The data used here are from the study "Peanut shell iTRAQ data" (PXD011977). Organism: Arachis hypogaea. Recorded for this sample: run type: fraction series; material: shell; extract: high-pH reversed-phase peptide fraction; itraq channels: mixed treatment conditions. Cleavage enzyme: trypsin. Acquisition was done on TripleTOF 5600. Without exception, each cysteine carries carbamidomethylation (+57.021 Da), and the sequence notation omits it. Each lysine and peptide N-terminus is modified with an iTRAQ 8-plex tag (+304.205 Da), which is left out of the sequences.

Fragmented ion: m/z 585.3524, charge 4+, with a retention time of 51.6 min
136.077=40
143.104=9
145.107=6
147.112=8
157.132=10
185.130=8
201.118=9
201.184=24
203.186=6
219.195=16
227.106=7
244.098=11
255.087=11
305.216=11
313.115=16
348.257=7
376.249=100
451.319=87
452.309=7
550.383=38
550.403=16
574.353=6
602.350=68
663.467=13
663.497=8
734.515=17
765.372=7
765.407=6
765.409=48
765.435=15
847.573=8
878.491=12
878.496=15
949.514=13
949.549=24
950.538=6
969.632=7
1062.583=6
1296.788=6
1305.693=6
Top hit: APEYLALNESVIALVK
Certainty: confident, 99%
Next best: none found
Chemical formula: C94[13C]14H180N24[15N]2O30
Cleavages seen: 10 of 15
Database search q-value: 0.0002
Observed mass: 2337.380 Da
Peak assignments: 136.077 = imm(Y), 157.132 = internal LA-CO, 185.130 = internal LA, 348.257 = a1, 376.249 = b1, 451.319 = y1, 550.383 = y2, 574.353 = a3, 602.350 = b3, 663.467 = y3, 734.515 = y4, 765.409 = b4, 878.491 = b5, 949.514 = b6, 1305.693 = b9